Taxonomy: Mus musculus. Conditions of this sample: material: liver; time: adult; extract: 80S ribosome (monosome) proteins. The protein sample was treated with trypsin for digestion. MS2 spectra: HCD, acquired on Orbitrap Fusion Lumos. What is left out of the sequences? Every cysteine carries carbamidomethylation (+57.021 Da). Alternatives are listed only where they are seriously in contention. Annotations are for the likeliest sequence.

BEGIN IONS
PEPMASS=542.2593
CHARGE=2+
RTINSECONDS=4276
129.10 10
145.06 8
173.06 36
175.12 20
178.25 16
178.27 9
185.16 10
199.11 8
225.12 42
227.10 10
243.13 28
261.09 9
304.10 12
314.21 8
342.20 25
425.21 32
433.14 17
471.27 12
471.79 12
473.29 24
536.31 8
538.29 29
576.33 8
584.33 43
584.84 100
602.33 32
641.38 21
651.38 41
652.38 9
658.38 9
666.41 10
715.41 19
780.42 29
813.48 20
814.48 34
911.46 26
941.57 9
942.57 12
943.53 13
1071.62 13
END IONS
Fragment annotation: y1 at 175.12; y3 at 425.21; y4 at 538.29; y5 at 651.38; y6 at 780.42; y7 at 911.46; b1 at 173.06; b2 at 304.10; b3 at 433.14; a1 at 145.06
Call: (+43.01)-EMELIYSR - 90%
Elemental formula: C46H74N12O16S
Monoisotopic mass: 1082.5066 Da
Protein match: Major vault protein (Mvp, Q9EQK5)
Position in protein: 767-774
Organism: Mus musculus
Precursor neutral mass: 1082.504 Da
Order not fixed by the main ion series: Y6-S7